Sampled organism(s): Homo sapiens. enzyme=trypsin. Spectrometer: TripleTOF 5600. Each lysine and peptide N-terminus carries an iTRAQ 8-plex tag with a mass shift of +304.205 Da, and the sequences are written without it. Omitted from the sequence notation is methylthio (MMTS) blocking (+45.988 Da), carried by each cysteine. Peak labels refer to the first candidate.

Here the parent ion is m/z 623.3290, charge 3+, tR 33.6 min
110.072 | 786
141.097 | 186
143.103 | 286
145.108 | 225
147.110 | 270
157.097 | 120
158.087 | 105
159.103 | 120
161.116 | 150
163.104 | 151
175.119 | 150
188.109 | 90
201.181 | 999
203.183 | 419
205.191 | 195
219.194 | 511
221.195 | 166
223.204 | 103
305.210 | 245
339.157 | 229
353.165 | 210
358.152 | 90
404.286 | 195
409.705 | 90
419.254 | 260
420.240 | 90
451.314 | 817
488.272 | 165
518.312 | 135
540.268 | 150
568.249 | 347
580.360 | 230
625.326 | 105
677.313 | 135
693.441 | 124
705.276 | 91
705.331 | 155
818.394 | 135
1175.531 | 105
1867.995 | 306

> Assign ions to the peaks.
y1 +K = 451.314, y2 +E = 580.360, y3 +I = 693.441, b1 +N = 419.254, b2 +C = 568.249, b3++ +H = 353.165, b4 +L = 818.394, b4++ = 409.705, b7 +NEN = 1175.531, a3 = 677.313, Imm-H = 110.072, intact tag = 305.210

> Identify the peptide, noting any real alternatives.
NCHLNENIEK (confident, 99%)

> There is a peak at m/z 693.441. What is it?
The ion y3 gives the peak at m/z 693.441; it corresponds to the last 3 residues (IEK), charge 1+.

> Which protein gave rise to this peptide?
Isopentenyl-diphosphate delta-isomerase 2 (IDI2, Q9BXS1), residues 38 to 47; number of other genes with the same peptide: 1.